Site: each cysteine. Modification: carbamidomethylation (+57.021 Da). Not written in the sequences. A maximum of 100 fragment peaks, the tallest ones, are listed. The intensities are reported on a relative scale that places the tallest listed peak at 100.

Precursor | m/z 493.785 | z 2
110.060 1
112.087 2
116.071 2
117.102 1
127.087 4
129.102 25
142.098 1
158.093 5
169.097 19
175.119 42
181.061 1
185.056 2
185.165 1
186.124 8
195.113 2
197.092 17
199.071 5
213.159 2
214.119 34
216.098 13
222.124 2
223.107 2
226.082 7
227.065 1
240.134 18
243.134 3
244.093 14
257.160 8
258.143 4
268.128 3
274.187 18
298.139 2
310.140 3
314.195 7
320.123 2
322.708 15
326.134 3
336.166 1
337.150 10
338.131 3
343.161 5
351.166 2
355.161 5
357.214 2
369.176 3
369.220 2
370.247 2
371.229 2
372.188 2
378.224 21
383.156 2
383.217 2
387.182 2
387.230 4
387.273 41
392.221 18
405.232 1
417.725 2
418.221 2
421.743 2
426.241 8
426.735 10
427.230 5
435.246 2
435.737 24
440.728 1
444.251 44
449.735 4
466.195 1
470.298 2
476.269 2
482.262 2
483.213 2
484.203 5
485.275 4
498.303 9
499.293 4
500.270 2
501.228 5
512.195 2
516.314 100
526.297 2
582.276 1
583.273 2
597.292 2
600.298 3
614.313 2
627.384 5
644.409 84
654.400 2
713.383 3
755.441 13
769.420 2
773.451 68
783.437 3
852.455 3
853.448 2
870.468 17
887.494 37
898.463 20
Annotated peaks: 175.119 [y1], 274.187 [y2], 387.273 [y3], 516.314 [y4], 644.409 [y5], 322.708 [y5^2+], 773.451 [y6], 387.230 [y6^2+], 887.494 [y7], 444.251 [y7^2+], 214.119 [b2], 343.161 [b3], 600.298 [b5], 713.383 [b6], 158.093 [y1-NH3], 257.160 [y2-NH3], 370.247 [y3-NH3], 498.303 [y4-H2O], 627.384 [y5-NH3], 314.195 [y5-NH3^2+], 755.441 [y6-H2O], 378.224 [y6-H2O^2+], 870.468 [y7-NH3], 435.246 [y7-H2O^2+], 435.737 [y7-NH3^2+], 197.092 [b2-NH3], 326.134 [b3-NH3], 583.273 [b5-NH3], 186.124 [a2], 485.275 [parent-NH3^2+], 185.165 [internal IV-CO], 213.159 [internal IV], 216.098 [internal NE-CO], 226.082 [internal NE-H2O], 240.134 [internal EK-H2O], 243.134 [internal EI], 244.093 [internal NE], 258.143 [internal EK], 371.229 [internal KEI], 372.188 [internal NEK], 470.298 [internal KEIV], 500.270 [internal EKEI], 501.228 [internal NEKE], 112.087 [imm(R-NH3)]
Candidate: VNEKEIVR
Est. probability: 99%
Next best: none
Calculated mass: 985.5556 Da
Share of listed intensity explained: 76%
Measured neutral mass: 985.555 Da

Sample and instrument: Experimental condition: run type: standard. Fragmentation | HCD. Sample: chemically synthesised peptides.